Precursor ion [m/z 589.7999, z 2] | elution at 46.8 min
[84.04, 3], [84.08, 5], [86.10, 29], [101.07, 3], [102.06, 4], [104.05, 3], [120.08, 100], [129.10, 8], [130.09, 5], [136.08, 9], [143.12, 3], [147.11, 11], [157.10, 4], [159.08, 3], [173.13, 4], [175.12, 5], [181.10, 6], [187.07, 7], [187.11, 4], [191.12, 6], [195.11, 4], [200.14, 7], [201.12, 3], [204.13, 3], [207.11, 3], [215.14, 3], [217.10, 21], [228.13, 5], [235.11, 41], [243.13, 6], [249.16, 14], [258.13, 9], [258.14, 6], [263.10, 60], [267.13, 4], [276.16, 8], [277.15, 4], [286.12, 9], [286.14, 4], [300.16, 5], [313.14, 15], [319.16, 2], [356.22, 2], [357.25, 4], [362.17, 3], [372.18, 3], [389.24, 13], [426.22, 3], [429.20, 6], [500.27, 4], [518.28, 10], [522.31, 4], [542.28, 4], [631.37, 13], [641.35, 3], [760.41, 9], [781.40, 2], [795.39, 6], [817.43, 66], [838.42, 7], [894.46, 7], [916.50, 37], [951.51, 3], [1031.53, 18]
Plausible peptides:
1) FDVGEIELEK 99%
Monoisotopic mass: 1177.5867 Da; Precursor mass error: -1.2 ppm; Backbone bonds with an ion: 9 of 9; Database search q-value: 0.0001; Protein's organism: Synechocystis sp.
What each peak is: imm F = 120.08, y7 = 817.43, b2 = 263.10, a2 = 235.11, y8 = 916.50, imm L/I = 86.10, y9 = 1031.53, y3 = 389.24, y5 = 631.37, y1 = 147.11, y4 = 518.28, y6 = 760.41, y1-H2O = 129.10, y2 = 276.16, internal GE = 187.07, internal EI = 243.13, internal GEIE = 429.20, y2-H2O = 258.14, imm K-NH3 = 84.08, y1-NH3 = 130.09, internal GEI = 300.16, y4-H2O = 500.27, internal VG = 157.10, internal VGE = 286.14, imm E = 102.06, b3 = 362.17, imm E-H2O = 84.04, internal EIE = 372.18, internal EI-CO = 215.14, internal GE-CO = 159.08, internal IEL = 356.22

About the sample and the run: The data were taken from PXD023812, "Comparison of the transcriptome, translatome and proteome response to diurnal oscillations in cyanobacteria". The sample was sourced from Synechocystis sp. PCC 6803 substr. GT-I. Experimental condition: strain: PCC 6803 substrain GT-I; material: cells; medium: BG-11; setting: turbidostat photobioreactor, artificial day-night light regime, 7% CO2. Digestion: trypsin. Acquisition details: instrument Q Exactive HF, fragmentation HCD.